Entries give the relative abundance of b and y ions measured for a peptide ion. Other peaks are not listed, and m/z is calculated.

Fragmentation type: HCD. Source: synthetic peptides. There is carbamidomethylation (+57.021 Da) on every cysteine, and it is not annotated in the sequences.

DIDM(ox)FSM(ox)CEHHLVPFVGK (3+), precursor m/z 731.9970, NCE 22
147.11	3	y1
204.13	8	y2
229.12	22	b2
344.15	15	b3
448.77	3	y8 2+
491.18	18	b4
517.30	3	y9 2+
547.32	15	y5
581.82	3	y10 2+
638.25	7	b5
661.84	4	y11 2+
735.36	16	y12 2+
774.80	8	b12 2+
778.87	82	y13 2+
824.33	19	b13 2+
852.41	55	y14 2+
925.92	32	y15 2+
946.39	4	b15 2+
983.44	100	y16 2+
995.93	11	b16 2+
1024.44	4	b17 2+

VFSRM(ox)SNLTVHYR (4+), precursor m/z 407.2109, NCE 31
175.12	24	y1
238.12	41	y3 2+
247.14	4	b2
287.66	14	y4 2+
338.18	49	y2
394.72	5	y6 2+
451.75	1	y7 2+
460.57	13	y11 3+
475.24	100	y3
476.24	24	b8 2+
509.59	10	y12 3+
574.31	86	y4
675.36	82	y5
690.35	6	y11 2+
989.52	2	y8
1052.52	1	b9

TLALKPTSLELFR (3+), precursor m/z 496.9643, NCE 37
175.12	16	y1
215.14	31	b2
286.18	10	b3
322.19	9	y2
435.27	21	y3
481.77	9	y8 2+
545.82	10	y9 2+
564.31	20	y4
677.40	6	y5
764.43	12	y6
865.48	12	y7
962.53	100	y8
1090.63	4	y9

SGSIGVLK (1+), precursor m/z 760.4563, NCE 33
145.06	4	b2
147.11	30	y1
232.09	26	b3
260.20	84	y2
345.18	15	b4
359.27	27	y3
402.20	77	b5
416.29	100	y4
501.27	57	b6
529.37	24	y5
614.35	12	b7
616.40	14	y6
673.42	5	y7

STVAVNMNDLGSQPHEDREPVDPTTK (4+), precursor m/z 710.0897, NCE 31
147.11	6	y1
189.09	21	b2
248.16	11	y2
288.16	26	b3
349.21	2	y3
359.19	34	b4
446.26	100	y4
458.26	3	b5
507.58	3	y13 3+
561.29	5	y5
579.29	2	y10 2+
598.29	5	y16 3+
635.98	2	y17 3+
643.81	2	y11 2+
674.32	5	y18 3+
712.34	10	y12 2+
756.02	6	y20 3+
757.41	6	y7
759.69	2	b21 3+
760.87	41	y13 2+
794.03	4	y21 3+
817.39	2	b8
824.90	2	y14 2+
850.73	2	y23 3+
868.42	12	y15 2+
896.93	54	y16 2+
953.47	22	y17 2+
1010.98	13	y18 2+
1042.55	5	y9
1068.00	28	y19 2+
1133.52	7	y20 2+
1190.55	8	y21 2+
1196.55	2	b22 2+

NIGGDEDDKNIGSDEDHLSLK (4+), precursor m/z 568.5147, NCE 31
147.11	35	y1
228.13	55	b2
260.20	12	y2
285.16	4	b3
299.19	13	y5 2+
347.23	27	y3
356.70	10	y6 2+
421.22	11	y7 2+
460.31	19	y4
472.70	3	b9 2+
478.74	13	y8 2+
485.92	4	y13 3+
522.25	17	y9 2+
524.26	16	y14 3+
550.76	63	y10 2+
562.60	6	y15 3+
597.37	22	y5
605.62	8	y16 3+
607.31	18	y11 2+
643.96	18	y17 3+
662.97	25	y18 3+
664.33	13	y12 2+
681.97	100	y19 3+
712.40	20	y6
728.38	11	y13 2+
785.89	13	y14 2+
843.40	22	y15 2+
907.92	10	y16 2+
944.40	13	b9
956.47	20	y8
965.44	6	y17 2+
993.95	2	y18 2+
1022.46	5	y19 2+
1043.50	22	y9
1100.52	49	y10
1213.61	5	y11
1327.65	5	y12

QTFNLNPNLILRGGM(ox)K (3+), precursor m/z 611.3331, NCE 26
230.11	9	b2
395.73	4	y7 2+
557.82	100	y10 2+
564.29	2	y5
614.85	67	y11 2+
671.39	31	y12 2+
677.38	9	y6
728.41	30	y13 2+
790.46	9	y7
801.94	44	y14 2+
843.44	6	b15 2+
852.47	7	y15 2+
903.54	4	y8
1114.64	6	y10

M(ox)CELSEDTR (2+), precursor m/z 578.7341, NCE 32
175.12	6	y1
276.17	100	y2
308.07	45	b2
391.19	10	y3
437.12	39	b3
505.22	2	y8 2+
520.24	16	y4
550.20	7	b4
607.27	78	y5
720.35	68	y6
849.39	55	y7
881.30	1	b7
1009.43	20	y8